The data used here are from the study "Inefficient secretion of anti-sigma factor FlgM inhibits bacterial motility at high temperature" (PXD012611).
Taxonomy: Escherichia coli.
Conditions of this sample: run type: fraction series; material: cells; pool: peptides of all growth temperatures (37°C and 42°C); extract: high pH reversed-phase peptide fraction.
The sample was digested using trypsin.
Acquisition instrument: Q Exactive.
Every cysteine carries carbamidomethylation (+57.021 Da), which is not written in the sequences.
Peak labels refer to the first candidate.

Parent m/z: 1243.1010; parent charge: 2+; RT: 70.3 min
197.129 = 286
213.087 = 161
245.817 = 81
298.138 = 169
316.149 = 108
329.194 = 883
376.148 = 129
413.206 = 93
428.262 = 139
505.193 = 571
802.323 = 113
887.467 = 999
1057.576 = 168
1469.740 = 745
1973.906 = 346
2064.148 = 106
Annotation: y3 +PGR 329.194, y4 +V 428.262, y8 887.467, y10 +GI 1057.576, y14 1469.740, y18 1973.906, b3 +DSI 316.149, b4 +P 413.206, b3-H2O 298.138, PV internal 197.129, PD internal 213.087, PDY internal 376.148, PDYE internal 505.193
Likeliest peptide: DSIPVPDYEPEADGIPNTFVPGR
Conf.: 0.90
Modified residues: none
Chemical formula: C111H165N27O38
Theoretical neutral mass: 2484.1809 Da
Mass error: +2.6 ppm
Intensity explained: 94%
Cleavages seen: 8 of 22
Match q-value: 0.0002
Protein's organism: Escherichia coli
Observed mass: 2484.187 Da
Order not shown by the fragments: D1-I3, P6-E9, P10-D13, G14-I15, P16-F19, P21-R23